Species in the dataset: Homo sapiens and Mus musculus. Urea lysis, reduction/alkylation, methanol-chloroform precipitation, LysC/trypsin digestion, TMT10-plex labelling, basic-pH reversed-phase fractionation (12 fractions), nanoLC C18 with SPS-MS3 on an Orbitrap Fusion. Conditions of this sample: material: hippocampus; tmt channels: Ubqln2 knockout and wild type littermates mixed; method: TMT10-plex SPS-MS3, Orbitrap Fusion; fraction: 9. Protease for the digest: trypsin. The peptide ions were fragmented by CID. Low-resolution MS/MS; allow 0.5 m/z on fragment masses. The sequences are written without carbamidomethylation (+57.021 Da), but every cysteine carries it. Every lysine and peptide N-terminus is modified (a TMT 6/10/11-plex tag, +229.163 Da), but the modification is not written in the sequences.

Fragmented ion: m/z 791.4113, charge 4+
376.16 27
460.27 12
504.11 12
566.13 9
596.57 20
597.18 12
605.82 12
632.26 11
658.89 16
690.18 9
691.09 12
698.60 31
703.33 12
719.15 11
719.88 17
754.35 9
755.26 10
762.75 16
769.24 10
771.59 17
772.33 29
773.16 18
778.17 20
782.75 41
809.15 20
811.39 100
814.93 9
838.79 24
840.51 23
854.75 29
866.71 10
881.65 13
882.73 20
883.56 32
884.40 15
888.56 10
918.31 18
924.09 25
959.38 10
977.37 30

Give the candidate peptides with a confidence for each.
MVPPDAPSSVSTGSPQPPSFTYAQQK
Certainty: 99%

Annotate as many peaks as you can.
mz,ion
376.16,y1
460.27,b2
632.26,y3
698.60,y10++
703.33,y4
769.24,b5
811.39,b15-H2O++ or y12++
840.51,b6
854.75,y13++
977.37,y16++

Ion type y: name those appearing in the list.
y1, y3, y4, y10, y13 and y16.

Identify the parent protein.
Zyxin (Zyx, Q62523, Mus musculus), residues 287 to 312.